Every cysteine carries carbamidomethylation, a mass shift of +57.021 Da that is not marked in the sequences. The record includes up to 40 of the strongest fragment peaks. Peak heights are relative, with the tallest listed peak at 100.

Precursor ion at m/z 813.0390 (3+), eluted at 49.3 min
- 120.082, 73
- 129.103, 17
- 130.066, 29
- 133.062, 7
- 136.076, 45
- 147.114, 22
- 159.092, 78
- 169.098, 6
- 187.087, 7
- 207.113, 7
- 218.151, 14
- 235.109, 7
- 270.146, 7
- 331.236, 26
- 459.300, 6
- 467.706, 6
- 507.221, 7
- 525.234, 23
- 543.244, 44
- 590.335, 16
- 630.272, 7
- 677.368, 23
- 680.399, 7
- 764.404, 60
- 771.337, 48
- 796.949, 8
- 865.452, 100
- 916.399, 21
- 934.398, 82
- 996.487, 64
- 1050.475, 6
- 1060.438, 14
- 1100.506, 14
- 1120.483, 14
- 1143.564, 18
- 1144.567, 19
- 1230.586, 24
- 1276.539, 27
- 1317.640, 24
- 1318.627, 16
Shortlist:
- PATGSEPMYWSSFMTSSMQLAK (99%)
Mods: none
Elemental formula: C107H161N25O34S3
Monoisotopic mass: 2436.0800 Da
Precursor error: +6.2 ppm
Source protein: Autophagy-related protein 2 homolog B (ATG2B, Q96BY7)
Protein's organism: Homo sapiens
Peaks accounted for:
| m/z | ion |
|---|---|
| 120.082 | F immonium |
| 129.103 | y1-H2O |
| 136.076 | Y immonium |
| 147.114 | y1 |
| 159.092 | W immonium |
| 169.098 | b2 |
| 207.113 | internal-SF-CO |
| 218.151 | y2 |
| 235.109 | internal-SF |
| 270.146 | b3 |
| 331.236 | y3 |
| 459.300 | y4 |
| 525.234 | b6-H2O |
| 543.244 | b6 |
| 590.335 | y5 |
| 677.368 | y6 |
| 764.404 | y7 |
| 771.337 | b8 |
| 865.452 | y8 |
| 916.399 | b9-H2O |
| 934.398 | b9 |
| 996.487 | y9 |
| 1120.483 | b10 |
| 1143.564 | y10 |
| 1144.567 | y10 isotope |
| 1230.586 | y11 |
| 1276.539 | b12-H2O |

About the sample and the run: Derived from Homo sapiens. Peptides were produced with trypsin as the protease. Spectra were acquired by HCD fragmentation.